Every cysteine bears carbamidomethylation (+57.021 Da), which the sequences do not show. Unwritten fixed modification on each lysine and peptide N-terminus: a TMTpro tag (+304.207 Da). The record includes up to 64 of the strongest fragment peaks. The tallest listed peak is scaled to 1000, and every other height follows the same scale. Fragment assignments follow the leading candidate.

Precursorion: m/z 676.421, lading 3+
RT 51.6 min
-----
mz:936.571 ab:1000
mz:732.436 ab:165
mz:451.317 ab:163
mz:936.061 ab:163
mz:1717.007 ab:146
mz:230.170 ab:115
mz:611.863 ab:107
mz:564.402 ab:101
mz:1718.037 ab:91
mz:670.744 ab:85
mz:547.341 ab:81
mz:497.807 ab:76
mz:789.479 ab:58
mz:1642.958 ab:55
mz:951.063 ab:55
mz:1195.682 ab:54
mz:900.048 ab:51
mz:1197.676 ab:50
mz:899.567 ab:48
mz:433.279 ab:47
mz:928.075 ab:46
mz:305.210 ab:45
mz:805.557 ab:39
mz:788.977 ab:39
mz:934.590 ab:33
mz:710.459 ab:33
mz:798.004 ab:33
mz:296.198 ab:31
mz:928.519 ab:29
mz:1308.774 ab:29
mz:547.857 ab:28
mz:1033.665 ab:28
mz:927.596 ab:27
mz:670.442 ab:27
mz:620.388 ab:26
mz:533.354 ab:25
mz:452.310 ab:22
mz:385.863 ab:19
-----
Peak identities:
433.279,b1
451.317,y1
497.807,b3(2+)
547.341,b4(2+)
564.402,y2
611.863,b5(2+)
670.744,prec-NH3(3+)
732.436,b7(2+)
788.977,b8(2+)
789.479,y8-NH3(2+)
798.004,y8(2+)
805.557,y4
934.590,y5
1033.665,y6
Leading candidate: QKEVEQLIK (prob. 0.99)
Chemical formula: C73[13C]21H162N16[15N]6O25
Explained intensity: 32%
Bond coverage: 6 of 8
From protein: Proteasome subunit alpha type-4 (PSMA4, P25789)
Position in protein: 230-238
Measured neutral mass: 2026.241 Da
Residues whose order the peaks leave open: K2-E3, Q6-L7

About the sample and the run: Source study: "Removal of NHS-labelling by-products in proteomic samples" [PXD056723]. The study covers Homo sapiens and Bos taurus. The sample was digested using trypsin. Acquired on Orbitrap Ascend with HCD.